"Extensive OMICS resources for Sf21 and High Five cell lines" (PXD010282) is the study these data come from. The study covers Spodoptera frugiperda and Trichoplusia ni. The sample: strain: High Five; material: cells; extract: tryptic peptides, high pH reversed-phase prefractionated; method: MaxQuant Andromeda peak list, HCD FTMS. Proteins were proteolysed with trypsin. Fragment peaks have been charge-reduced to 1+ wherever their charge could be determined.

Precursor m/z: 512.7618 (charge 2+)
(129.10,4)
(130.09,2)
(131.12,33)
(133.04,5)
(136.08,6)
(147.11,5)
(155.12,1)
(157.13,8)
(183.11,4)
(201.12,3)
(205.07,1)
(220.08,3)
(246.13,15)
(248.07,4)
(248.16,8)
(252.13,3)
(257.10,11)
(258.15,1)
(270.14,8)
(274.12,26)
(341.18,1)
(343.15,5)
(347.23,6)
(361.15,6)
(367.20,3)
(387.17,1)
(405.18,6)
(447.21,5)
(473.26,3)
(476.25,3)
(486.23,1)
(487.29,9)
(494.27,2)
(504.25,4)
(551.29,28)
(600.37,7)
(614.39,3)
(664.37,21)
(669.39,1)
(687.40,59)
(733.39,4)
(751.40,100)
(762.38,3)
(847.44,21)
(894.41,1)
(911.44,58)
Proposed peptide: LC[+57.0215]SLGM[+15.9949]VTK
Assignment confidence: confident, 99%
Could also be: -
Modifications: carbamidomethylation on C2 and oxidation on M6
Mass error: -0.2 ppm
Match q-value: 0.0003
Residues whose order the peaks leave open: none
Peaks accounted for:
y1-H2O	129.10
y1-NH3	130.09
imm. C(cam)	133.04
y1	147.11
int. SL-H2O	183.11
int. SL	201.12
int. GM[+15.9949]	205.07
int. C[+57.0215]S-CO	220.08
a2	246.13
int. C[+57.0215]S	248.07
y2	248.16
int. SLG	258.15
b2	274.12
b3-H2O	343.15
y3	347.23
b3	361.15
y7-H2O(2+)	367.20
int. SLGM[+15.9949]	405.18
y8-H2O(2+)	447.21
y4-H2O	476.25
y5-CH4SO	487.29
y4	494.27
precursor-NH3(2+)	504.25
y5	551.29
y6-CH4SO	600.37
y6	664.37
y7-CH4SO	687.40
y7-H2O	733.39
y7	751.40
y8-CH4SO	847.44
y8-NH3	894.41
y8	911.44